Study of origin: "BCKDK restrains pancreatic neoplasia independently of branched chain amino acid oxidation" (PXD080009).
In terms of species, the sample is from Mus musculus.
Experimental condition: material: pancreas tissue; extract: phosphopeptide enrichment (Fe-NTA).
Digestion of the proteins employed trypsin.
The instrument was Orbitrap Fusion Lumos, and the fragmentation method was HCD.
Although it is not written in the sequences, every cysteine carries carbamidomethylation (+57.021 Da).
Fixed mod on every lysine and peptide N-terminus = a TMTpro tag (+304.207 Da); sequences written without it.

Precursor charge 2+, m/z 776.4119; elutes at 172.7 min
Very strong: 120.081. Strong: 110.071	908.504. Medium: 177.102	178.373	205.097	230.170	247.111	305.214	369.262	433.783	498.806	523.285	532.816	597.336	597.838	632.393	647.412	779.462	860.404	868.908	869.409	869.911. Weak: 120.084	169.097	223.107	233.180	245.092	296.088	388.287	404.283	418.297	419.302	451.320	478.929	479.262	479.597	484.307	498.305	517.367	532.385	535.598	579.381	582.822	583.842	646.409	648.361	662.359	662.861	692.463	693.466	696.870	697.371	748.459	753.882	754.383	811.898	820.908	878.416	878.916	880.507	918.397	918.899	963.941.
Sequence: VLDFEHFLPM
Probability: 99%
Elemental formula: C68[13C]7H111N13[15N]2O18S | Theoretical neutral mass: 1550.8128 Da | Bonds covered: 7 of 9 | Precursor neutral mass: 1550.809 Da | Order taken from the database: F7-L8, P9-M10
Annotation: imm H = 110.07, imm F = 120.08, y2 = 247.11, intact tag = 305.21, b1 = 404.28, b2 = 517.37, b6²⁺ = 523.29, b3 = 632.39, b4 = 779.46, a5 = 880.51, b5 = 908.50